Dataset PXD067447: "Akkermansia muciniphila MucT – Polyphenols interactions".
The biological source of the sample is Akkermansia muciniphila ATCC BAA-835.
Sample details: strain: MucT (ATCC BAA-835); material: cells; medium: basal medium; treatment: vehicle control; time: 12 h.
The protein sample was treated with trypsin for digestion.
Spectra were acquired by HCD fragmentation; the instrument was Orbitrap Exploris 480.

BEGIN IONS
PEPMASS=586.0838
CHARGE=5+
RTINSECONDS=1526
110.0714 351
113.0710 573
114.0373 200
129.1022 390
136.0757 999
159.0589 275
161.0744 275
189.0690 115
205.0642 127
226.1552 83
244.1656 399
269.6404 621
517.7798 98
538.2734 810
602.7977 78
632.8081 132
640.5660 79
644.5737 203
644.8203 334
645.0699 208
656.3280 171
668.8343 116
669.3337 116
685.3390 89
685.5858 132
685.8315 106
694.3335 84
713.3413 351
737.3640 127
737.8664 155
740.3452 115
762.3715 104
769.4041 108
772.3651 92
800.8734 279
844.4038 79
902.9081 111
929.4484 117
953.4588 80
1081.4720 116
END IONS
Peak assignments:
mz,ion
244.1656,y2 +PK
953.4588,y9
632.8081,y12^2 +PDV
189.0690,b2 +GM
129.1022,y1-18
226.1552,y2-18
762.3715,y14-18^2
161.0744,a2
110.0714,imm. H
136.0757,imm. Y
Proposed peptides:
- GMYPAHLHVELHYNPDVNCGHQGIPK, uncertain, 60%
Precursor neutral mass: 2925.383 Da